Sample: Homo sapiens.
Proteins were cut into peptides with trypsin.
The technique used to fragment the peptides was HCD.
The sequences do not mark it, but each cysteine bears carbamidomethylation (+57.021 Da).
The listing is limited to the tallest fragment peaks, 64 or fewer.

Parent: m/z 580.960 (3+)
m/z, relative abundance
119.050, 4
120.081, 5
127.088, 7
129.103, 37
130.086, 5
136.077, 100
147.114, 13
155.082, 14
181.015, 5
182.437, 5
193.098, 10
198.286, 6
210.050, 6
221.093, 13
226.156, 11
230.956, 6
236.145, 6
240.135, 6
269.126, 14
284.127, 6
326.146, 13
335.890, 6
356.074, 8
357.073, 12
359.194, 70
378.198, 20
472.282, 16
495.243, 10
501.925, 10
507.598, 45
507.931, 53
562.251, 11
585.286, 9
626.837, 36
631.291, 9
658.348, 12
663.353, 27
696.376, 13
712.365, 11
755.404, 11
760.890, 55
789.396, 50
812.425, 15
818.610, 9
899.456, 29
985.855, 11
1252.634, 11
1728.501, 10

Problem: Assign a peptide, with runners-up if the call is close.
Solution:
#1 YGPGNPKQSGPGELPDK (0.99)

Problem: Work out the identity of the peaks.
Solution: 127.088 -> int(GP-CO); 129.103 -> y1-H2O; 130.086 -> y1-NH3; 136.077 -> Y immonium; 147.114 -> y1; 155.082 -> int(GP); 193.098 -> a2; 221.093 -> b2; 226.156 -> int(PK); 269.126 -> int(PGN); 284.127 -> int(PGE); 326.146 -> int(GPGN); 359.194 -> y3; 378.198 -> y7++; 472.282 -> y4; 507.598 -> y15+++; 507.931 -> y15+++ iso1; 562.251 -> b12-NH3++; 626.837 -> y12++; 658.348 -> y6; 712.365 -> y14++; 755.404 -> y7; 760.890 -> y15++; 789.396 -> y16++; 812.425 -> y8; 899.456 -> y9; 1252.634 -> y12